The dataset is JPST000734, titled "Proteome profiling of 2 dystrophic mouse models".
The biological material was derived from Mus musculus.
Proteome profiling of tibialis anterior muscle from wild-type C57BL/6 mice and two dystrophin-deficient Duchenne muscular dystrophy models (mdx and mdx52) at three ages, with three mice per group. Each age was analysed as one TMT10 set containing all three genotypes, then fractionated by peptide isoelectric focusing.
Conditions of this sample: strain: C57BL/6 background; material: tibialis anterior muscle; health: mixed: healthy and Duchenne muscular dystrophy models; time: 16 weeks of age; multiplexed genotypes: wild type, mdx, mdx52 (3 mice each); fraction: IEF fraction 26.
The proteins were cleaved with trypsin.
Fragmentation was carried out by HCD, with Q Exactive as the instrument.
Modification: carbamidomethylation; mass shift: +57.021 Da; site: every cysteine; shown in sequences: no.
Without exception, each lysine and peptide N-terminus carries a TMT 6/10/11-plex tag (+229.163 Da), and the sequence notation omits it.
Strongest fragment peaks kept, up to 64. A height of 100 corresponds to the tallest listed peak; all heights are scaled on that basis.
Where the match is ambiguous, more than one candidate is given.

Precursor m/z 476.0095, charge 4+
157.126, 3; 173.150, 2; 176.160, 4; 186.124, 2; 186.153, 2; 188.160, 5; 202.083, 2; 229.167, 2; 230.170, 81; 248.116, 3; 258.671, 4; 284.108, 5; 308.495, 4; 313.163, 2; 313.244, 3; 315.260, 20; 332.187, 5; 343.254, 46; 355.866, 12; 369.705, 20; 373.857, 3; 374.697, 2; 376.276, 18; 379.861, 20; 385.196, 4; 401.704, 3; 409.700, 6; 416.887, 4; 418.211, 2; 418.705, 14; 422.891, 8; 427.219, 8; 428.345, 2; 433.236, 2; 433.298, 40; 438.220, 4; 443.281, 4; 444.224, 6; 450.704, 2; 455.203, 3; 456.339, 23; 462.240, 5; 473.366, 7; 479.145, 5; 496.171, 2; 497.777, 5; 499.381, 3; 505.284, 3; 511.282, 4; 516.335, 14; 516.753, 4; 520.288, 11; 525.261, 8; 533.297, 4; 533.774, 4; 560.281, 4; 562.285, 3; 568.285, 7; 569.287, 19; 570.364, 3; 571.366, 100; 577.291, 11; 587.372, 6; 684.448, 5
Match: ILDISNVDLAM(+15.99)GK and a calcium ion in place of two protons (+37.947 Da), position not fixed by the fragments
Conf.: 90%
Species: Mus musculus
Annotation: 571.37 b(3) | 230.17 tag ion | 343.25 b(1) | 433.30 y(2) | 456.34 b(2) | 315.26 a(1) | 376.28 y(1) | 516.34 y(3)-CH4SO | 587.37 y(4)-CH4SO | 684.45 b(4) | 450.70 y(6)-NH3++ | 428.35 a(2)